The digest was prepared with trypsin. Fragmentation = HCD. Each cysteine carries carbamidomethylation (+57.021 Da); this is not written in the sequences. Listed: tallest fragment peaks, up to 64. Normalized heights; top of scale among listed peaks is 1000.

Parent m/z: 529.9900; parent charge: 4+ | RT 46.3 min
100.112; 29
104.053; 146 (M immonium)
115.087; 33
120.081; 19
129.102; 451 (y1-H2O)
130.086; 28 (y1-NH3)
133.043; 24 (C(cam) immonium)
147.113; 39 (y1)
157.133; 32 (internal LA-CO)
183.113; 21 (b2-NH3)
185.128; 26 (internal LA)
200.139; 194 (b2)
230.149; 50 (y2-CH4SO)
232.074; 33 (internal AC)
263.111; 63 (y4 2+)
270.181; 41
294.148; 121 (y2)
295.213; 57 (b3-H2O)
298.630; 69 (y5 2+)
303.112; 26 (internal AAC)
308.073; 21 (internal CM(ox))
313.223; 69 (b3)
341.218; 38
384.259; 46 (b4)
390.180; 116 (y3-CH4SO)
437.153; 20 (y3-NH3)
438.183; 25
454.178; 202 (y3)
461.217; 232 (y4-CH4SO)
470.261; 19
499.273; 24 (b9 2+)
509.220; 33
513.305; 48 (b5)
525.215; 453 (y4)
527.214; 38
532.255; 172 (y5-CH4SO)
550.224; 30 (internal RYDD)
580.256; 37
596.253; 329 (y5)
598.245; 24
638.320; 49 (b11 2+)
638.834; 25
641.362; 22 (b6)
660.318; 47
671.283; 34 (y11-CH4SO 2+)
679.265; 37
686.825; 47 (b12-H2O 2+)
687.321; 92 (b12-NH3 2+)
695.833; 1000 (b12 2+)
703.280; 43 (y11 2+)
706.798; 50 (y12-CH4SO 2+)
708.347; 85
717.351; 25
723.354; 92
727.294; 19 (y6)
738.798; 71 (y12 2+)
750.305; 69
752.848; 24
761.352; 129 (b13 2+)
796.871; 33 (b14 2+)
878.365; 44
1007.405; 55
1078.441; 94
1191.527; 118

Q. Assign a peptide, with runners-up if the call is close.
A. {"AKLAEQAERYDDMAACM(ox)K": "99%"}

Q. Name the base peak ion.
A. m/z 695.833 is b12 2+: the first 12 residues (AKLAEQAERYDD), charge 2+.

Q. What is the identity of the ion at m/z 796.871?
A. For m/z 796.871, the assignment is b14 2+: the first 14 residues (AKLAEQAERYDDMA), charge 2+.

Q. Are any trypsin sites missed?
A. 2 in total, after K2 and R9.

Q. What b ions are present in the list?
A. b2, b3, b4, b5, b6, b9, b11, b12, b13 and b14.